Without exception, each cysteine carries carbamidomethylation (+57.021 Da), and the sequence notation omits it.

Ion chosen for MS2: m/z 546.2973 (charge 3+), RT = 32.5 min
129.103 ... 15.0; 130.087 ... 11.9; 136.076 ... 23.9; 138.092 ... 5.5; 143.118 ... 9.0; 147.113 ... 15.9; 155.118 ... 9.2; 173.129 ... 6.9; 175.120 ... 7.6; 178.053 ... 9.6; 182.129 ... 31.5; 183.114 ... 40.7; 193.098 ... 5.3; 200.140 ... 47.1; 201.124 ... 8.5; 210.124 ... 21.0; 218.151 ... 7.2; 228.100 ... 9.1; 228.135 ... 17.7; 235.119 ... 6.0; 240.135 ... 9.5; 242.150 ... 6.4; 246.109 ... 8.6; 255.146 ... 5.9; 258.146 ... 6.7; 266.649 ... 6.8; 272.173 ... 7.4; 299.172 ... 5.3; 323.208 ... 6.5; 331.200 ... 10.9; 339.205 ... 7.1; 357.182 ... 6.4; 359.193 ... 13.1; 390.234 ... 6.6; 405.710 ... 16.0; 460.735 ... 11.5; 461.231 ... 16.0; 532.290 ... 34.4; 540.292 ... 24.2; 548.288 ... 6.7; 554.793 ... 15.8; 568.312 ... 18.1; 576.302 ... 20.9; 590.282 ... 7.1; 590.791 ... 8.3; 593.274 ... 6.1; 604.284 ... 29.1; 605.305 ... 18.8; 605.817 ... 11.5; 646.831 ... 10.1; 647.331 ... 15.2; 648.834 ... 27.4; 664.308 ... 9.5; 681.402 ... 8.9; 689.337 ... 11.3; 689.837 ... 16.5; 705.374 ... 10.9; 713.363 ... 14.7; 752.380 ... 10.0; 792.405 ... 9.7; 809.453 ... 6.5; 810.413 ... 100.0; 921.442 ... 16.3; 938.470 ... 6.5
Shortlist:
  QVISTGIQPHGETAAK	0.99
Precursor mass error: +7.3 ppm
Bonds covered: 10 of 15
Source protein: Zinc finger protein with KRAB and SCAN domains 8 (ZKSCAN8, Q15776)
Measured neutral mass: 1635.870 Da
Stretches of unproven order: Q1-V2, S4-T5, G6-I7, G11-E12, T13-A14
Labelled peaks:
y1-H2O	129.103
y1-NH3	130.087
y1	147.113
a2	200.140
y2-NH3	201.124
b2-H2O	210.124
y2	218.151
internal-STG-H2O	228.100
b2	228.135
internal-PH	235.119
internal-IQ	242.150
internal-STG	246.109
internal-GIQ	299.172
b3-H2O	323.208
internal-IQP	339.205
y7++	357.182
internal-ISTG	359.193
y4	390.234
y8++	405.710
y9-H2O++	460.735
y9-NH3++	461.231
parent-H2O+++	540.292
y11++	554.793
b6-H2O	568.312
y6	576.302
y13++	648.834
b7-H2O	681.402
y14++	705.374
y7	713.363
y8-H2O	792.405
b8-H2O	809.453
y8	810.413
y9-NH3	921.442
y9	938.470

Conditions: Material from Homo sapiens was analysed. Conditions of this sample: treatment: SP1 motif DNA; method: label-free; reduction/alkylation: DTT and iodoacetamide. The proteins were cleaved with trypsin. The fragmentation method was HCD.